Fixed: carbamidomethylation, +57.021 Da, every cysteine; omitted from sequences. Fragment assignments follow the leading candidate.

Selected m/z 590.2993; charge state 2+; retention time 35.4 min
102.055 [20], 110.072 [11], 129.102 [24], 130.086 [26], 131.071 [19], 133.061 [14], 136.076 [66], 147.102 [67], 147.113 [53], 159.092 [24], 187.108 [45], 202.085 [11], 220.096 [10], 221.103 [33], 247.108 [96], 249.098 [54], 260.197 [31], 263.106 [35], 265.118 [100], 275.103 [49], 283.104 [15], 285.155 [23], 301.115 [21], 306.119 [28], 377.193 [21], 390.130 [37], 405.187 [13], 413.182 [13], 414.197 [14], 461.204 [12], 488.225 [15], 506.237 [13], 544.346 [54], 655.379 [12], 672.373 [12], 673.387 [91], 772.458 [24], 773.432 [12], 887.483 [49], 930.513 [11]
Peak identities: y1 +K 147.113 | y2 +L 260.197 | y5 +GNL 544.346 | y6 +E 673.387 | y7 +V 772.458 | y8 +D 887.483 | y1-18 129.102 | y1-17 130.086 | y6-18 655.379 | b2-18 275.103 | b3-18 390.130 | a1 102.055 | a2 265.118 | int. EGN-18 283.104 | int. GNL 285.155 | int. EGN 301.115 | int. EGNL 414.197 | Imm-Y 136.076
First choice: EYDVEGNLLK
Certainty: secure
Mods: none | Chemical formula: C52H82N12O19 | Monoisotopic mass: 1178.5819 Da | Precursor error: +1.8 ppm | Matched intensity: 56% | Bond coverage: 6 of 9 | Order not shown by the fragments: E1-Y2, G6-L8

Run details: Proteins were cut into peptides with trypsin. Precursors were fragmented using HCD; instrument: Q Exactive HF.